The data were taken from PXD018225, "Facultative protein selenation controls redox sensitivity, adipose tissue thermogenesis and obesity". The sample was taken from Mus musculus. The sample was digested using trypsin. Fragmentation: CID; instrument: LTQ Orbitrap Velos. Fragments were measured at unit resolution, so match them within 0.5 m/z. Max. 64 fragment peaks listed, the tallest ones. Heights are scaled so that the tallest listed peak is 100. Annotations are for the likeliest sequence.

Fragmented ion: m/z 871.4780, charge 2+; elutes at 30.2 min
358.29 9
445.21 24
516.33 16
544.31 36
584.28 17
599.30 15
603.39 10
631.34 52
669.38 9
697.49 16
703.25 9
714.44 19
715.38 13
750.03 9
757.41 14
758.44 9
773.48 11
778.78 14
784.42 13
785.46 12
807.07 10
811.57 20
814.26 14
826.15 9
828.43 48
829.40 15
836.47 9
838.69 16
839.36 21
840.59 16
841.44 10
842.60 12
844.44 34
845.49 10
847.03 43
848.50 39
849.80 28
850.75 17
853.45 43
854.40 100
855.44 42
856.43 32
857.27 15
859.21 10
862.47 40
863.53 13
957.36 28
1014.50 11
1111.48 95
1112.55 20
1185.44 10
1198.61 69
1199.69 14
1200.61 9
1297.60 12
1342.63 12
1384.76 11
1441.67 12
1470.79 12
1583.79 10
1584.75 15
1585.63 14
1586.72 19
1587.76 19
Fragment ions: y(6)+ 773.48, y(8)+ 957.36, y(9)+ 1014.50, y(10)+ 1111.48, y(11)+ 1198.61, y(12)+ 1297.60, y(13)+ 1384.76, y(14)+ 1441.67, b(2)+ 358.29, b(3)+ 445.21, b(4)+ 544.31, b(5)+ 631.34, b(12)+ 1342.63, b(13)+ 1470.79, y(7)-NH3+ 853.45, b(8)-H2O+ 854.40, a(4)+ 516.33, a(5)+ 603.39, a(7)+ 757.41, precursor-H2O++ 862.47, b(8)-H2O+ isotope 855.44, y(10)+ isotope 1112.55, y(11)+ isotope 1199.69
Hits: {"[TMT6plex]-AGSVSPGSPPYLQPR": "high, 99%"}
Matched intensity: 50%
Bonds covered: 10 of 14
Source protein: Tensin-2 (Tns2, Q8CGB6)
Position in protein: 828-842